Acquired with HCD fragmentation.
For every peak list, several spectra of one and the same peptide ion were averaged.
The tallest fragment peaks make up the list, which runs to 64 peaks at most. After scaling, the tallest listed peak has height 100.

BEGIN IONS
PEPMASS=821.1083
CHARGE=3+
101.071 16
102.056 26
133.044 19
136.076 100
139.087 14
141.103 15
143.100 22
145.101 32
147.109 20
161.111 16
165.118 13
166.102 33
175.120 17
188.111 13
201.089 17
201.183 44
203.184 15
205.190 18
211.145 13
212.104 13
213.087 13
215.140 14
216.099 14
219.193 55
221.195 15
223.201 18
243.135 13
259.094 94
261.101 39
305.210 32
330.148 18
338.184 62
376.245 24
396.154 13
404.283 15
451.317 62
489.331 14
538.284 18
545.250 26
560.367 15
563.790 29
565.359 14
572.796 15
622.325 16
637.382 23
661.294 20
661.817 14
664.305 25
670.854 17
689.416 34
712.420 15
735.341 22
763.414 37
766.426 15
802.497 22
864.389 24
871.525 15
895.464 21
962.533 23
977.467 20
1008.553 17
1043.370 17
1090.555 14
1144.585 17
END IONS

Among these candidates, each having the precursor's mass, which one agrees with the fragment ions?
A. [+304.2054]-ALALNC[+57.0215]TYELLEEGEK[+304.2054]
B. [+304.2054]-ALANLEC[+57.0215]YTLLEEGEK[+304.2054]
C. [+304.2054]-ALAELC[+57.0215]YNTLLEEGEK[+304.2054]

C. Matched b and y ions stand at 8 for A, 8 for B and 11 for C.

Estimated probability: 0.99
Ion assignments: 136.076 imm(Y), 451.317 y1, 689.416 b4, 305.210 intact tag, 102.056 imm(E), 376.245 b1, 962.533 b6, 637.382 y3, 802.497 b5, 895.464 y5, 133.044 imm(C(cam)), 1008.553 y6, 766.426 y4, 560.367 b3, 489.331 b2